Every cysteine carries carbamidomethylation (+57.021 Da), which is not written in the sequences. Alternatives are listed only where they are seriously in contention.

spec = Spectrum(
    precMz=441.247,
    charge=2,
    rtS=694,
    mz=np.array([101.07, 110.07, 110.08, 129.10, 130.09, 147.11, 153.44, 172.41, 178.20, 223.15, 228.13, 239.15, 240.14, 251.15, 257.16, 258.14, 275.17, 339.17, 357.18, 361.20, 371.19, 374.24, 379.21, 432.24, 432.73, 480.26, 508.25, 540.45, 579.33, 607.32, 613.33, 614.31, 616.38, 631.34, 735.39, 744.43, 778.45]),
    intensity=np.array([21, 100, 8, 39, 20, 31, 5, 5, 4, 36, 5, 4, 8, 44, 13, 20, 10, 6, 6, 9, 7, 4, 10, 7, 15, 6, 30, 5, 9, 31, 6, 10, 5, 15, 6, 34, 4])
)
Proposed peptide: HLQEVQK
Chance of being right: 99%
Molecular formula: C38H64N12O12 | Calculated mass: 880.4767 Da | Intensity explained: 91% | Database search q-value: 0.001 | From protein: Alpha-1,4 glucan phosphorylase (RvY_15658-1, A0A1D1VVP7) | Location: 412-418 | Organism: Ramazzottius varieornatus | Order not fixed by the main ion series: none
Labelled peaks: 101.07 immonium Q; 110.07 immonium H; 129.10 y1-H2O; 130.09 y1-NH3; 147.11 y1; 223.15 a2; 228.13 VQ internal; 251.15 b2; 257.16 y2-H2O; 258.14 y2-NH3; 275.17 y2; 339.17 QEV-H2O internal; 357.18 QEV internal; 361.20 b3-H2O; 371.19 LQE internal; 374.24 y3; 379.21 b3; 432.24 p-H2O(2+); 432.73 p-NH3(2+); 480.26 a4; 508.25 b4; 579.33 a5; 607.32 b5; 613.33 y5-H2O; 614.31 y5-NH3; 631.34 y5; 744.43 y6

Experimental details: The study covers Ramazzottius varieornatus and Hypsibius exemplaris. Conditions of this sample: material: storage cells; treatment: starved 48 h. Digest: trypsin. The spectra come from Orbitrap Exploris 480, and fragmentation was by HCD.